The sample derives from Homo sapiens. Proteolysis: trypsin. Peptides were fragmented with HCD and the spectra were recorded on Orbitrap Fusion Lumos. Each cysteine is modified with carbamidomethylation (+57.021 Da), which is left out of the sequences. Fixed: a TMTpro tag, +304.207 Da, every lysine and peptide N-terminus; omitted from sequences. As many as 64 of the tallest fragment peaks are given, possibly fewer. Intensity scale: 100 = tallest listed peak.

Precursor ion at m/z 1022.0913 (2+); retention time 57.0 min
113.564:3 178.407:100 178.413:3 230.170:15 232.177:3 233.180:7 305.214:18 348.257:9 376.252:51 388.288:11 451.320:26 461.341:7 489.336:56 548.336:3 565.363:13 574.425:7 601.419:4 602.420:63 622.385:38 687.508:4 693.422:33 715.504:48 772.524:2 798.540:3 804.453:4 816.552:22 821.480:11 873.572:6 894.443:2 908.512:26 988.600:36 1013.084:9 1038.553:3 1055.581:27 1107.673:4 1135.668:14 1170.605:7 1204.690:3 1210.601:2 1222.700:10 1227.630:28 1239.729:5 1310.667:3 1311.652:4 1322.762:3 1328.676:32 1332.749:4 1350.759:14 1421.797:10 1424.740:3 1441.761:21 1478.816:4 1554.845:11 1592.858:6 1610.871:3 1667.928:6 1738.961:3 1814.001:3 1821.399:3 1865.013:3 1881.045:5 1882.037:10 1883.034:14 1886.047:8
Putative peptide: ALLLTGDFSQAGNK (confidence 0.99)
PTMs: only the fixed ones
Monoisotopic mass: 2042.1657 Da
Error: +1.1 ppm
Share of listed intensity explained: 78%
From protein: Large ribosomal subunit protein mL46 (MRPL46, Q9H2W6)
Protein positions: 236-249
Ions assigned:
451.320 → y1
565.363 → y2
622.385 → y3
693.422 → y4
821.480 → y5
908.512 → y6
1055.581 → y7
1170.605 → y8
1227.630 → y9
1328.676 → y10
1441.761 → y11
1554.845 → y12
1667.928 → y13
376.252 → b1
489.336 → b2
602.420 → b3
715.504 → b4
816.552 → b5
873.572 → b6
988.600 → b7
1135.668 → b8
1222.700 → b9
1350.759 → b10
1421.797 → b11
1478.816 → b12
1592.858 → b13
548.336 → y2-NH3
804.453 → y5-NH3
1038.553 → y7-NH3
1210.601 → y9-NH3
1310.667 → y10-H2O
1311.652 → y10-NH3
1424.740 → y11-NH3
798.540 → b5-H2O
1204.690 → b9-H2O
1332.749 → b10-H2O
348.257 → a1
461.341 → a2
574.425 → a3
687.508 → a4
1107.673 → a8
1322.762 → a10
1013.084 → precursor-H2O 2+
305.214 → cleaved tag